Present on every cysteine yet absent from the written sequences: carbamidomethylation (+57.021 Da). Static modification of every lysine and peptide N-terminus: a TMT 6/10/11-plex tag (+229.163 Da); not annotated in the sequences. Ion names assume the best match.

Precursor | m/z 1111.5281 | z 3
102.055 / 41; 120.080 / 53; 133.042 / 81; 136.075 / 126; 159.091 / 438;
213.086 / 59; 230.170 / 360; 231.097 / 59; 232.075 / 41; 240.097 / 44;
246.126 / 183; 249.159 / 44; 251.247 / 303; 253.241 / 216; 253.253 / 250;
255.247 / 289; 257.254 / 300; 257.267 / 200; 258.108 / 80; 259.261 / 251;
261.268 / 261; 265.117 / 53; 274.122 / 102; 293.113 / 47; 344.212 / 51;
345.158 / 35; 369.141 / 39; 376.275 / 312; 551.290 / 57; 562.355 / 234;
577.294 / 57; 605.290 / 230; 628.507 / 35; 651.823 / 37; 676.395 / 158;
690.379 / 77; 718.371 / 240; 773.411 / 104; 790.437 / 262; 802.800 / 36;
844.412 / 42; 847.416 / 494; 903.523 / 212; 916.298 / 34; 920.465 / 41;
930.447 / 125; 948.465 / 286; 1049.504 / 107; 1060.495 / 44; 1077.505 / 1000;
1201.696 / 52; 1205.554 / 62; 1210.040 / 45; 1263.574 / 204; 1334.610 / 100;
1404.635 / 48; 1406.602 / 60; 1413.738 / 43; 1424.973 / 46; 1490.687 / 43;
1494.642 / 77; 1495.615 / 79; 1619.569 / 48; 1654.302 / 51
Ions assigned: 102.055 [imm E], 133.042 [imm C(cam)], 136.075 [imm Y], 159.091 [imm W], 213.086 [internal ET-H2O], 230.170 [whole tag], 231.097 [internal ET], 232.075 [internal AC], 240.097 [internal EQ-H2O], 246.126 [internal CI-CO], 258.108 [internal EQ], 265.117 [internal YE-CO], 274.122 [internal CI], 293.113 [internal YE], 344.212 [b1], 345.158 [internal ACL], 376.275 [y1], 562.355 [y2], 577.294 [a3], 605.290 [b3], 676.395 [y3], 690.379 [a4], 718.371 [b4], 773.411 [y4-NH3], 790.437 [y4], 847.416 [b5], 903.523 [y5], 920.465 [a6], 930.447 [b6-H2O], 948.465 [b6], 1049.504 [a7], 1077.505 [b7], 1263.574 [b8], 1334.610 [b9], 1494.642 [b10]
Peptide matches:
  NTCIETEWACLYEEQCILNNWK (high, 99%)
Modified residues: only the fixed ones; Calculated monoisotopic mass: 3331.5718 Da; Matched intensity: 67%; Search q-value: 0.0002; Neutral mass: 3331.562 Da; Residues whose order the peaks leave open: T2-C3, L11-I17

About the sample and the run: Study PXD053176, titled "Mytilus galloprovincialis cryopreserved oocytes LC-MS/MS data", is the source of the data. Sample origin: Mytilus galloprovincialis. Sample conditions: material: oocytes; multiplexed conditions: seawater control, DMSO 1.5 M, ethylene glycol 1.5 M, each cryoprotectant with flash freezing or monitored slow freezing; fraction: 5. The protease here was trypsin. Measurements were performed with LTQ Orbitrap Elite as the instrument.